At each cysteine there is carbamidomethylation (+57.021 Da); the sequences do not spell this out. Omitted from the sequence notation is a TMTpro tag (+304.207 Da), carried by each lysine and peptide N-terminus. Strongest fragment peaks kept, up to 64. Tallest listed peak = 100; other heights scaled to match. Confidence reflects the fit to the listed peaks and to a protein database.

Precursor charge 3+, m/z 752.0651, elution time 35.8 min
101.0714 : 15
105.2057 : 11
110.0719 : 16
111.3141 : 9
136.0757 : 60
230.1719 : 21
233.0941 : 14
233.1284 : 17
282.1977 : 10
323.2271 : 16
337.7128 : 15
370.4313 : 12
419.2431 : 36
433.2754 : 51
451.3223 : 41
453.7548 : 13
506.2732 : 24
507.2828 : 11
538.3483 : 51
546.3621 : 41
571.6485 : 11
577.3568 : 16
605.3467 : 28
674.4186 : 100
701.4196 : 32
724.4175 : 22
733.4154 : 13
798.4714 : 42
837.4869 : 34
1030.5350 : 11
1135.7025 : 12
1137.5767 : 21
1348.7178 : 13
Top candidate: QLQYCASVDSPYSK, probability 0.99
Modifications: only the fixed ones | Precursor error: +6.1 ppm | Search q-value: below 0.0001 | Protein match: Catenin delta-2 (Ctnnd2, O35927) | Protein positions: 502-515 | Measured neutral mass: 2253.173 Da
Fragment assignments:
- 101.07: Imm-Q
- 136.08: Imm-Y
- 433.28: b1
- 451.32: y1
- 546.36: b2
- 674.42: b3
- 701.42: y3
- 798.47: y4
- 837.49: b4
- 1137.58: b7-H2O

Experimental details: The biological source of the sample is Mus musculus. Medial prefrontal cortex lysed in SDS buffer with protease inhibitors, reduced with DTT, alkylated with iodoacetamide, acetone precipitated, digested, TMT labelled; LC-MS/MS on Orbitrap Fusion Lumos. The sample: material: medial prefrontal cortex. For digestion, trypsin was used. What were the spectra measured on? Orbitrap Fusion Lumos.